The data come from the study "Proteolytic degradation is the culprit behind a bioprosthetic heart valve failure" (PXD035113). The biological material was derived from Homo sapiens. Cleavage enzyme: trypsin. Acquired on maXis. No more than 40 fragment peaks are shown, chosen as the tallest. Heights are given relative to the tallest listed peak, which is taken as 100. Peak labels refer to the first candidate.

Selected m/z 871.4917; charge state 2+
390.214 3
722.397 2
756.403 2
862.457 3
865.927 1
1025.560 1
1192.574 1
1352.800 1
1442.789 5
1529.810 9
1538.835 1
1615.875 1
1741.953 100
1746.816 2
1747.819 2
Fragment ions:
y3 +WGK	390.214
y13	1442.789
y14 +S	1529.810
b10	1025.560
b14	1538.835
y14-H2O(2+)	756.403
p	1741.953
Suggested sequence: VLSPADKTNVK(cam)AAWGK (35%)
Neutral mass: 1740.969 Da